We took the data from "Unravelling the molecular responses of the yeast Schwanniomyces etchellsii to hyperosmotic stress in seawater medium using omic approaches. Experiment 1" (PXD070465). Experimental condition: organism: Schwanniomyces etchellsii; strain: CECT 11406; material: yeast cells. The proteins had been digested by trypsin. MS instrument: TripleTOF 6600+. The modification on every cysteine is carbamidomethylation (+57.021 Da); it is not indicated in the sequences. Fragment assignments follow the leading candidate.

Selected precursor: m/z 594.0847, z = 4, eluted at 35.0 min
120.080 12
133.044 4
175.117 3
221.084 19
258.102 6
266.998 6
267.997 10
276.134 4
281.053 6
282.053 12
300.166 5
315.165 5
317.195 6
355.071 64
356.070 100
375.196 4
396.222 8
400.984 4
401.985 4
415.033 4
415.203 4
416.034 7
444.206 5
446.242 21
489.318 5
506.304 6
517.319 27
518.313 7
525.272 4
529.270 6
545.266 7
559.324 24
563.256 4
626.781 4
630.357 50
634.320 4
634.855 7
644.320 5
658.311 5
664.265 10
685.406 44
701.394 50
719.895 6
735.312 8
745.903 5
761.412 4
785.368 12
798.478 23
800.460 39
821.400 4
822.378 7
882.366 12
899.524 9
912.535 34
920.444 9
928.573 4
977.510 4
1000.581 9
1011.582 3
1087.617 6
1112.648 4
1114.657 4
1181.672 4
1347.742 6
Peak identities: F immonium (120.080); y(1) (175.117); GFA internal (276.134); y(3)-NH3 (300.166); NVT internal (315.165); y(3) (317.195); PAIN internal (396.222); y(4) (446.242); a(5) (489.318); b(10)++ (506.304); b(5) (517.319); y(5) (559.324); y(6) (630.357); b(13)-H2O++ (634.855); b(7) (685.406); y(7) (701.394); b(8) (798.478); y(8) (800.460); y(9) (899.524); b(9) (912.535); y(10) (1000.581); b(10) (1011.582); y(11) (1087.617); b(11) (1112.648); b(12)-H2O (1181.672)
Top hit: KGFAIPAINVTSSSTVVAALEAAR, probability 0.99
Elemental formula: C105H177N29O33
Calculated monoisotopic mass: 2372.3064 Da
Error: +1.4 ppm
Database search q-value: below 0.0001
Precursor neutral mass: 2372.310 Da
Stretches of unproven order: K1-I5, P6-A7